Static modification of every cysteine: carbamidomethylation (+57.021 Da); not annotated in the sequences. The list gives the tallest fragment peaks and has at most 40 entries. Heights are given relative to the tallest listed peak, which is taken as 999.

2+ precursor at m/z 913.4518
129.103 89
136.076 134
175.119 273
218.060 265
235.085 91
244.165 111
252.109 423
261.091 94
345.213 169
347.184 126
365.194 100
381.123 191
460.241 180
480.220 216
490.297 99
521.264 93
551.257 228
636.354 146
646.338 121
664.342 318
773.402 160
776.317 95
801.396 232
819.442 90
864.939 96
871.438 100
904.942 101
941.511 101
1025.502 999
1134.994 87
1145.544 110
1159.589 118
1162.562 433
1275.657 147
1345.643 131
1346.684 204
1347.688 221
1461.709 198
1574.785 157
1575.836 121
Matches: {"HNIDAIHPGYGFLSER": 0.99}
Modifications: none
Intensity explained: 69%
Bond coverage: 8 of 15
Neutral mass: 1824.889 Da
Peak assignments: 136.076 [Imm-Y] | 175.119 [y1] | 235.085 [b2-NH3] | 252.109 [b2] | 347.184 [b3-H2O] | 365.194 [b3] | 480.220 [b4] | 551.257 [b5] | 646.338 [b6-H2O] | 664.342 [b6] | 773.402 [a7] | 801.396 [b7] | 871.438 [y7] | 904.942 [parent-NH3++] | 1025.502 [y9] | 1145.544 [y10-NH3] | 1162.562 [y10] | 1275.657 [y11] | 1346.684 [y12] | 1347.688 [y12 M+1] | 1461.709 [y13] | 1574.785 [y14]

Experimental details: Protein cleavage by trypsin. The experiment used HCD for fragmentation.